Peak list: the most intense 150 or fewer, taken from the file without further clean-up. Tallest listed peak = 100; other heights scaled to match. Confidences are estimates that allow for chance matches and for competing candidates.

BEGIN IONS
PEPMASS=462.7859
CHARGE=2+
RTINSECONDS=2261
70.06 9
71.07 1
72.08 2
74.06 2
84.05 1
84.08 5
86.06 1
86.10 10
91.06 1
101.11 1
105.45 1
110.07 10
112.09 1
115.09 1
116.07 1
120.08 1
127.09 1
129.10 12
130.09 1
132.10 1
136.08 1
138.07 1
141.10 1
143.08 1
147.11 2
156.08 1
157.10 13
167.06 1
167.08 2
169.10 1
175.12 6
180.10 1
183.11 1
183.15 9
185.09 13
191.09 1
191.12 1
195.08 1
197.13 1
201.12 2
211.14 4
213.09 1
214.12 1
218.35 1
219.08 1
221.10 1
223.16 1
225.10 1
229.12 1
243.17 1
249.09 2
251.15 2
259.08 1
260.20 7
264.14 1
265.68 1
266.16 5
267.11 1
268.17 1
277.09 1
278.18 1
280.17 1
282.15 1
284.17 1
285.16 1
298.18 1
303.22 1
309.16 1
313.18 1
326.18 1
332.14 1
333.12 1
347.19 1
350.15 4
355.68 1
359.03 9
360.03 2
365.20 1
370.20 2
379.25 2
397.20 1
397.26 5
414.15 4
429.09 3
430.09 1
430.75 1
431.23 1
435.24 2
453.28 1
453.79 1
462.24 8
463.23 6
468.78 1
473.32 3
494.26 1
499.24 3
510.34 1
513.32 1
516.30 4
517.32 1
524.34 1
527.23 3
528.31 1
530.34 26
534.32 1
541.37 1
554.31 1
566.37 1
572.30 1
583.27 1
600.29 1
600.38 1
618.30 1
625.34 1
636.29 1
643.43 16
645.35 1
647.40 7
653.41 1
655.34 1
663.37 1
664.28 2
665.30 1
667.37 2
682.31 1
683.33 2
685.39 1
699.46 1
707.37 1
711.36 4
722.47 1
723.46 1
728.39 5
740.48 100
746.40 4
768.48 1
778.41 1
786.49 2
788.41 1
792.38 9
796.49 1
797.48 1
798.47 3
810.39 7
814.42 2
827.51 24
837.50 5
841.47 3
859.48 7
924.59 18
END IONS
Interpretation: PSPLGGIKR
How sure: probable, 95%
PTMs: none; Molecular formula: C41H73N13O11; Theoretical neutral mass: 923.5553 Da; Precursor mass error: +2.2 ppm; Explained intensity: 48%; Protein's organism: Homo sapiens; Neutral mass: 923.557 Da; Order not fixed by the main ion series: G6-I7
Ion assignments: 84.08 = imm. K-NH3; 86.10 = imm. L/I; 101.11 = imm. K; 112.09 = imm. R-NH3; 157.10 = a2; 167.08 = b2-H2O; 175.12 = y1; 183.15 = int(PL-CO); 185.09 = b2; 211.14 = int(PL); 264.14 = b3-H2O; 265.68 = y5^2+; 268.17 = int(PLG); 282.15 = b3; 303.22 = y2; 473.32 = y4; 513.32 = y5-NH3; 530.34 = y5; 643.43 = y6; 740.48 = y7; 827.51 = y8

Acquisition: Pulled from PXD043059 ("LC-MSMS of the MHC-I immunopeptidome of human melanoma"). The sample originates from Homo sapiens. The spectra come from peptides that were not subjected to protease digestion. Instrument = orbitrap.